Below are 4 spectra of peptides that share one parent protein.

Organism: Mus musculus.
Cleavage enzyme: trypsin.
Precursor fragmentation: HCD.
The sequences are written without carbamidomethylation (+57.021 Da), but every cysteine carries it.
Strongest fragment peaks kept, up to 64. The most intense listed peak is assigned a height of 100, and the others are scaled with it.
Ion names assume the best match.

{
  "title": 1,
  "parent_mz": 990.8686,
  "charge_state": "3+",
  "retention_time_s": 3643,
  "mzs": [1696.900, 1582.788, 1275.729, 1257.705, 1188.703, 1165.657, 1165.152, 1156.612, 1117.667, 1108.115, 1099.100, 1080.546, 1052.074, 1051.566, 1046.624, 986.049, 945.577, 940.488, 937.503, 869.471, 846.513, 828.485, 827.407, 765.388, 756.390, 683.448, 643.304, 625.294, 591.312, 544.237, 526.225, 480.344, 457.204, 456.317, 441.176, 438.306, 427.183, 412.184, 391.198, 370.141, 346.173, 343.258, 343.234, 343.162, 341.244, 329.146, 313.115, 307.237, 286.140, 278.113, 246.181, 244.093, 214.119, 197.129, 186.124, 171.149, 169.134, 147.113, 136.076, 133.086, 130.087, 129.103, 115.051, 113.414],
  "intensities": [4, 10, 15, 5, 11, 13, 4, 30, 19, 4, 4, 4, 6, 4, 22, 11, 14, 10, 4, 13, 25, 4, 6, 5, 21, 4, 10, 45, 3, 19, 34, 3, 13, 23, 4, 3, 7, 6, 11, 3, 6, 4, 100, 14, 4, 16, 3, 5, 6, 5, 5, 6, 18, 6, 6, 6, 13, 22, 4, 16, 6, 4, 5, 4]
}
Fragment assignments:
ion	m/z
b1	115.05
y1-H2O	129.10
y1-NH3	130.09
immonium Y	136.08
y1	147.11
internal PV-CO	169.13
a2	186.12
internal PV	197.13
b2	214.12
internal DQ	244.09
y2	246.18
internal YN	278.11
b3	329.15
internal VDQ	343.16
y3	343.23
internal YNL	391.20
internal PEAE	427.18
y4-H2O	438.31
y4	456.32
b4	457.20
b5-H2O	526.23
b5	544.24
b6-H2O	625.29
b6	643.30
y6	683.45
b7	756.39
y7	846.51
b8	869.47
y8	945.58
y18++	986.05
y9	1046.62
y19++	1051.57
y19++ isotope	1052.07
y20-H2O++	1099.10
y20++	1108.12
y10	1117.67
b10	1156.61
y11	1188.70
y23++	1257.71
y12	1275.73
b14	1582.79
Sequence: [Carbamyl]-AVDQSVLLMRPEAELSAATVYNLLPVK - fairly confident, 90%

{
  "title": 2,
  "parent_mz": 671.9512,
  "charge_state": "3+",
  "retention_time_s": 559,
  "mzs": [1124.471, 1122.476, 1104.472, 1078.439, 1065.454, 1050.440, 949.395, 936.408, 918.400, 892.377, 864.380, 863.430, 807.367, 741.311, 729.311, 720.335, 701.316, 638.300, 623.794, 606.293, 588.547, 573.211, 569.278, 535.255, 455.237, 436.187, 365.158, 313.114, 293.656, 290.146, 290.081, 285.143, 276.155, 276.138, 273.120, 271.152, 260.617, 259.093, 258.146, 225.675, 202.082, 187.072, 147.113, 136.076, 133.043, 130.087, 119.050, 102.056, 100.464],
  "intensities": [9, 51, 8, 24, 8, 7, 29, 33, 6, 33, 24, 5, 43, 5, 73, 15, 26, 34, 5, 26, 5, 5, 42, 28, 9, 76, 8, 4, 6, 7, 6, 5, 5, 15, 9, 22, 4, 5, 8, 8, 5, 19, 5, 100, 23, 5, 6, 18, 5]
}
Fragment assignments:
ion	m/z
immonium E	102.06
y1-NH3	130.09
immonium C(cam)	133.04
immonium Y	136.08
y1	147.11
internal GE	187.07
internal SN	202.08
y2-H2O	258.15
internal EE	259.09
b2	271.15
internal SNA	273.12
b5-H2O++	276.14
y2	276.16
b5++	285.14
internal CE	290.08
b6++	365.16
y3	436.19
b4	455.24
y4	535.26
b5	569.28
y5	606.29
a6	701.32
y6	720.34
b6	729.31
y7	807.37
a7	864.38
b7	892.38
y8-H2O	918.40
y8	936.41
b8	949.40
a9	1050.44
y9	1065.45
b9	1078.44
y10-H2O	1104.47
y10	1122.48
Sequence: RNPSNCYGEESNAVCEK - confident, 99%

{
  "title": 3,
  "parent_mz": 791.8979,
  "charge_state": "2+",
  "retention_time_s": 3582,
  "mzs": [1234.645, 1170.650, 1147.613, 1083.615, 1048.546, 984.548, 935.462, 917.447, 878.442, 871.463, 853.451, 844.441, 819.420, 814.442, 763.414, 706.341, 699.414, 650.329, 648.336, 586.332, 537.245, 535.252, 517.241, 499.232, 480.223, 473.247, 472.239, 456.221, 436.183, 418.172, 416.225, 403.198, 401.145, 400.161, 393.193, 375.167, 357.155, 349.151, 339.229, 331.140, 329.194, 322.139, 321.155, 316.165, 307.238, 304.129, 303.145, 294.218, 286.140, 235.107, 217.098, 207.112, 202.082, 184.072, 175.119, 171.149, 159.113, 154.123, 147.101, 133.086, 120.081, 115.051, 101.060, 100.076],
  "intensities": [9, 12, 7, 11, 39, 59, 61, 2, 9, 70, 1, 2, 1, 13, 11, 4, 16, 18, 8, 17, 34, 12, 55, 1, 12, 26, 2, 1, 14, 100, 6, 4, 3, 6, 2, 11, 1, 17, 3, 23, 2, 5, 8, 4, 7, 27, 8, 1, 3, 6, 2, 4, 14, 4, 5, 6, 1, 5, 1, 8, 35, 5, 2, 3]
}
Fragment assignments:
ion	m/z
b1	115.05
immonium F	120.08
y1	175.12
b2-H2O	184.07
b2	202.08
internal SF-CO	207.11
internal SF-H2O	217.10
internal SF	235.11
internal LGD	286.14
internal SFS-H2O	304.13
a3	321.16
internal SFS	322.14
y3-CH4SO	329.19
b3-H2O	331.14
b3	349.15
y3	393.19
y4-CH4SO	416.23
b4-H2O	418.17
b4	436.18
y5-CH4SO	473.25
y4	480.22
b5-H2O	517.24
b5	535.25
y5	537.25
y6-CH4SO	586.33
b6	648.34
y6	650.33
y7-CH4SO	699.41
y7	763.41
y8-CH4SO	814.44
y9-CH4SO	871.46
y8	878.44
y9-H2O	917.45
y9	935.46
y10-CH4SO	984.55
y10	1048.55
y11-CH4SO	1083.62
y11	1147.61
y12-CH4SO	1170.65
y12	1234.65
Sequence: [Carbamyl]-ASFSVLGDILGSAM[Oxidation]R - fairly confident, 85%

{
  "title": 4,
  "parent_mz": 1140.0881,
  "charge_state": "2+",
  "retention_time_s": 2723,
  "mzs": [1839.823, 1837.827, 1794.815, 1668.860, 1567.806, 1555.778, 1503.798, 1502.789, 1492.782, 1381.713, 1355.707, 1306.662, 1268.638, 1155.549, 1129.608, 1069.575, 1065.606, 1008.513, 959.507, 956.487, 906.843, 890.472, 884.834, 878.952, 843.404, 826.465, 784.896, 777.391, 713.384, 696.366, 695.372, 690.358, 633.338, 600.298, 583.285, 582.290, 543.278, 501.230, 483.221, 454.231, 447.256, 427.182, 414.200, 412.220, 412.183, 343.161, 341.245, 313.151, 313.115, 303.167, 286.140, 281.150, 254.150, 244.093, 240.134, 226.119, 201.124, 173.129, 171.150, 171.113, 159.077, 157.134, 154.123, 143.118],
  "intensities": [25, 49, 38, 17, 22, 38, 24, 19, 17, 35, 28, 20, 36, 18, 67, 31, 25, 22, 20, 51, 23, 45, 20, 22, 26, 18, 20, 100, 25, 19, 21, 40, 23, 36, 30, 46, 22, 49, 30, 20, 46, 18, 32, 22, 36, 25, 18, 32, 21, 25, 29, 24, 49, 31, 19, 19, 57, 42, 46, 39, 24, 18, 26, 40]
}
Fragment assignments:
ion	m/z
a2	143.12
b2	171.11
y2	281.15
b3	286.14
internal VDQ	343.16
b4	414.20
internal PEAE	427.18
b5-H2O	483.22
b5	501.23
b6-H2O	582.29
b6	600.30
b7-H2O	695.37
b7	713.38
b8	826.47
b9-NH3	956.49
b10-CH4SO	1065.61
b10	1129.61
y12	1306.66
b12	1355.71
y14-CH4SO	1502.79
y14-CH4SO isotope	1503.80
b14	1555.78
b15	1668.86
Sequence: AVDQSVLLM[Oxidation]RPEAELSAATVY - confident, 99%

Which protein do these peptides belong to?
Alpha-2-macroglobulin (A2M, Q7SIH1, Bos taurus).